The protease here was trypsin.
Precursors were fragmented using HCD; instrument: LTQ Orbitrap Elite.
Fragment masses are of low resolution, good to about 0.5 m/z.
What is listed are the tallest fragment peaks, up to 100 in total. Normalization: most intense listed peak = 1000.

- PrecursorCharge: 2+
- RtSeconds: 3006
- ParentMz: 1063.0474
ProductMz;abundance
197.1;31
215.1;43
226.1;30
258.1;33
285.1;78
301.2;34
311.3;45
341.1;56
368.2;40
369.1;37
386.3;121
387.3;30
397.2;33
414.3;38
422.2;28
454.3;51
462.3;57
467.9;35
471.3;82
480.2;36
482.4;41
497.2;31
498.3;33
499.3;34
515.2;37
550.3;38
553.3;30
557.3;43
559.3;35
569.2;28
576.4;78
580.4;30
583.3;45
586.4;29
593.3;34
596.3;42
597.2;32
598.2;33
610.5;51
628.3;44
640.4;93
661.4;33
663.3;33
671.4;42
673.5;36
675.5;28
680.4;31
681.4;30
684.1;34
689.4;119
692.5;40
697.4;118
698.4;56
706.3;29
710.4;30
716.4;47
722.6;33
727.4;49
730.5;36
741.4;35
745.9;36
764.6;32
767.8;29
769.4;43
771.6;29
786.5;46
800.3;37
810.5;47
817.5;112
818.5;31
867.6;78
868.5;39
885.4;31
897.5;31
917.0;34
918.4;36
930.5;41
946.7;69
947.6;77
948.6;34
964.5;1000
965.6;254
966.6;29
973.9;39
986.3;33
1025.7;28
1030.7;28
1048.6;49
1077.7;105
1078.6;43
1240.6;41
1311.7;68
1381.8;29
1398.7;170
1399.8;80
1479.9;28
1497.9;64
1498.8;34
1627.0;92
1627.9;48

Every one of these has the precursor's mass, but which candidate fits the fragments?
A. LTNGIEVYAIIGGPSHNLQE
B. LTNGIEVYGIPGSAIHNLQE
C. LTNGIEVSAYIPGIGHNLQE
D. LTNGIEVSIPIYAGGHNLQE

C = LTNGIEVSAYIPGIGHNLQE.

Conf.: firm, 99%
Identified fragments:
| m/z | ion |
|---|---|
| 197.1 | b2-H2O |
| 215.1 | b2 |
| 258.1 | y2-H2O |
| 301.2 | a3 |
| 311.3 | b3-H2O |
| 368.2 | b4-H2O |
| 386.3 | b4 |
| 387.3 | b4 M+1 |
| 471.3 | a5 |
| 482.4 | b5-NH3 |
| 499.3 | b5 |
| 640.4 | y5 |
| 680.4 | y6-NH3 |
| 697.4 | y6 |
| 698.4 | y6 M+1 |
| 710.4 | b7-NH3 |
| 727.4 | b7 |
| 786.5 | a8 |
| 810.5 | y7 |
| 885.4 | b9 |
| 964.5 | y9 |
| 965.6 | y9 M+1 |
| 1030.7 | b10-H2O |
| 1048.6 | b10 |
| 1077.7 | y10 |
| 1078.6 | y10 M+1 |
| 1311.7 | y12 |
| 1381.8 | y13-NH3 |
| 1398.7 | y13 |
| 1399.8 | y13 M+1 |
| 1479.9 | y14-H2O |
| 1497.9 | y14 |
| 1498.8 | y14 M+1 |
| 1627.0 | y15 |
| 1627.9 | y15 M+1 |